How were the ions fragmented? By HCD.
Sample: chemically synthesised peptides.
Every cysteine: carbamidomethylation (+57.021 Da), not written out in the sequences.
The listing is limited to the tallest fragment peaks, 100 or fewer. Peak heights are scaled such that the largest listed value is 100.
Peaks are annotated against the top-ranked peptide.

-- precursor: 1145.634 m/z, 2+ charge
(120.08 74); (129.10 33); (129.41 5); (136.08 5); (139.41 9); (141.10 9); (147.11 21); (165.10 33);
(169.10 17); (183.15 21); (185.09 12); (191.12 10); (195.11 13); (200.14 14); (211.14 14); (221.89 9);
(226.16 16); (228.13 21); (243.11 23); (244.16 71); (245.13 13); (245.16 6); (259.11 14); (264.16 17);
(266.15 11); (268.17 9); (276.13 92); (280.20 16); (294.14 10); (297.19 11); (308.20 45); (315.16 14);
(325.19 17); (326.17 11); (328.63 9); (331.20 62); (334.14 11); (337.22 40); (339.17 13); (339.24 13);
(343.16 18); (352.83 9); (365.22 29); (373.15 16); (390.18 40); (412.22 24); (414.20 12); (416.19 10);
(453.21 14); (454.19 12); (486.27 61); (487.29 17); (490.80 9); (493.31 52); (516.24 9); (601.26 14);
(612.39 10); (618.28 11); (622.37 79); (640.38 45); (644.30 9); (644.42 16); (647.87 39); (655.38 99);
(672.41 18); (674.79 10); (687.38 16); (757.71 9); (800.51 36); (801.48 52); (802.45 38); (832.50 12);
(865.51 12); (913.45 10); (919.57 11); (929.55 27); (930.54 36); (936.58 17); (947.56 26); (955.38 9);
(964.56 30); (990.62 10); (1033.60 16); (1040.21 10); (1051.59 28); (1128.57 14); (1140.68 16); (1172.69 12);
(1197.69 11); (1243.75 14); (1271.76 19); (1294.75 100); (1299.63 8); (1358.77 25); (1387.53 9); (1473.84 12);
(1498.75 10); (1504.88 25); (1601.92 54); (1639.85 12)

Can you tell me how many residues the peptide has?
A total of 22 residues.

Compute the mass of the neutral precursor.
The neutral mass is 2289.253 Da, from (m/z − 1.00728) × 2.

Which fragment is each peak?
y1 = 147.11, y2 = 244.16, y3 = 331.20, y5 = 487.29, y7 = 655.38, y8 = 802.45, y9 = 930.54, y11 = 1140.68, y12 = 1197.69, y13 = 1294.75, y13^2 = 647.87, y15 = 1504.88, y16 = 1601.92, y16^2 = 801.48, b2 = 276.13, b3 = 390.18, y1-H2O = 129.10, y2-H2O = 226.16, b2-NH3 = 259.11, b3-NH3 = 373.15, b5-NH3 = 601.26, int(AGV) = 228.13, int(APP) = 266.15, int(LPG) = 268.17, int(PPL) = 308.20, int(AGVS) = 315.16, int(PAGV) = 325.19, int(PIK) = 339.24, int(PLPG) = 365.22, int(PAGVS) = 412.22, int(PGPIK) = 493.31, int(PGPIKF) = 640.38, imm. F = 120.08

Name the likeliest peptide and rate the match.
{"FQNLDAPPLPGPIKFPAGVSPK": "firm"}

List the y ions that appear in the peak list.
y1, y2, y3, y5, y7, y8, y9, y11, y12, y13, y15 and y16.

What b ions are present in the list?
b2 and b3.

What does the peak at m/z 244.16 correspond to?
m/z 244.16 is y2: the last 2 residues (PK), charge 1+.

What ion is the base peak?
The ion y13 gives the peak at m/z 1294.75; it corresponds to the last 13 residues (PGPIKFPAGVSPK), charge 1+.